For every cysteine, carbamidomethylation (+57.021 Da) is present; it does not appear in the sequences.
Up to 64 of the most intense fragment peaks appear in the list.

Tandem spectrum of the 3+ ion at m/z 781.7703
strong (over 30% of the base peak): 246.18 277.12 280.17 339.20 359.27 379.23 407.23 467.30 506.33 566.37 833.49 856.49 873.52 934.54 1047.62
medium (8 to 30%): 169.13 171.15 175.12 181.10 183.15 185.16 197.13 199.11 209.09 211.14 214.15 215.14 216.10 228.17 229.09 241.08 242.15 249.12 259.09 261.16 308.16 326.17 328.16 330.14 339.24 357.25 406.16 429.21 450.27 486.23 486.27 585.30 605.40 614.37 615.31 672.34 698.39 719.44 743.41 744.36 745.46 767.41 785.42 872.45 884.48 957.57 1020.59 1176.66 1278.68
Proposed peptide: LGAEFHIPHGLANALLISNTVR
How sure: 55%
Measured neutral mass: 2342.289 Da
Marked peaks: y1 +R = 175.12, b3 +LGA = 242.15, b6^2 +EFH = 328.16, b17^2 = 884.48, a3 = 214.15

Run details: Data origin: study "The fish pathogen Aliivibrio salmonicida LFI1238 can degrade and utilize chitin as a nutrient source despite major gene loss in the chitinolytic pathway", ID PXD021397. The sample was taken from Aliivibrio salmonicida LFI1238. Experimental condition: strain: LFI1238; medium: minimal medium with 1% beta-chitin as sole carbon source; time: mid-exponential phase. Enzyme used for proteolysis: trypsin. Instrument: Q Exactive; fragmentation: HCD.